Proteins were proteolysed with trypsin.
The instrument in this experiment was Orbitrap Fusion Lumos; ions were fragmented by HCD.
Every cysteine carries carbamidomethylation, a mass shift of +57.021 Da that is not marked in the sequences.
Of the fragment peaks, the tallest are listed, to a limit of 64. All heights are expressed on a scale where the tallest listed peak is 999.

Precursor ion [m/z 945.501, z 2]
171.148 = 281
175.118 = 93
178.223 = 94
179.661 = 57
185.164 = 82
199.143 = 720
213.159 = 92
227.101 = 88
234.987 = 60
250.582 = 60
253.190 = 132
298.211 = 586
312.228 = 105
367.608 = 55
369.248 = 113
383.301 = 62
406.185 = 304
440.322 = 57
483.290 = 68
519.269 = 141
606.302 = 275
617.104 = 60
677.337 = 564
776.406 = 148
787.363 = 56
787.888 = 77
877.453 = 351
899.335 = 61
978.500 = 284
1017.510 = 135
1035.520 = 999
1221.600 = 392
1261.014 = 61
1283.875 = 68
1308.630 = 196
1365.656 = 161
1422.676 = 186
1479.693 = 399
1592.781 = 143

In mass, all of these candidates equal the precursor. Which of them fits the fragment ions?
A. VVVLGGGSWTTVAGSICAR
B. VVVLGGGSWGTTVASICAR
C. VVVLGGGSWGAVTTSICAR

B, sequence VVVLGGGSWGTTVASICAR. Looking at matched b and y ions, we get 13 for A, 17 for B and 14 for C.

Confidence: 99%
Fragment matches: a2 = 171.148, y1 = 175.118, internal VL-28 = 185.164, b2 = 199.143, internal VL = 213.159, b3 = 298.211, internal VVL = 312.228, internal VVLG = 369.248, y3 = 406.185, y4 = 519.269, y5 = 606.302, y6 = 677.337, y7 = 776.406, y16-18^2 = 787.888, y8 = 877.453, y9 = 978.500, y10-18 = 1017.510, y10 = 1035.520, y11 = 1221.600, y12 = 1308.630, y13 = 1365.656, y14 = 1422.676, y15 = 1479.693, y16 = 1592.781